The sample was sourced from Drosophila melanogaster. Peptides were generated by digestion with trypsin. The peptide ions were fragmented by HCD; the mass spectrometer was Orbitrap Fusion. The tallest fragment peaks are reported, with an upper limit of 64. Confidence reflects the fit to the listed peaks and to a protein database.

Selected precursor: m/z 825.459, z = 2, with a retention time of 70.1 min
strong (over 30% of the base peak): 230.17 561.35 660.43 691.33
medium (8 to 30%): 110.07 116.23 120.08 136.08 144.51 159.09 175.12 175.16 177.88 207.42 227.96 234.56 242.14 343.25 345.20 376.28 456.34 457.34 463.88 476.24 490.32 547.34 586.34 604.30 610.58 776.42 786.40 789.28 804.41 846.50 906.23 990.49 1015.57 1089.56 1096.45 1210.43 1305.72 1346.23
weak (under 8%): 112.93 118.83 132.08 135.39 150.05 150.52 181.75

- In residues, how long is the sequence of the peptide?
  Residue count: 10.

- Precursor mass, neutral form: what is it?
  Multiplying (m/z − 1.00728) by 2 gives a neutral mass of 1648.903 Da.

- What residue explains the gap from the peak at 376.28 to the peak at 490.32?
  For a gap of 114.04, the match is asparagine (N), with residue mass 114.04.

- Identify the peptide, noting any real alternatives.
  {"[+229.1629]-DMQSIWVANK[+229.1629]": "confident, 99%"}

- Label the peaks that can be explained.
  imm W: 159.09
cleaved tag: 230.17
b1: 345.20
y1: 376.28
b2: 476.24
y2: 490.32
y3: 561.35
b3: 604.30
y4: 660.43
b4: 691.33
a5: 776.42
b5-H2O: 786.40
b5: 804.41
y5: 846.50
b6: 990.49
b7: 1089.56
y9: 1305.72

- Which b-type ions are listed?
  b1, b2, b3, b4, b5, b6 and b7.

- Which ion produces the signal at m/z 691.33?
  At m/z 691.33 the ion is b4, which denotes the first 4 residues (DMQS), charge 1+.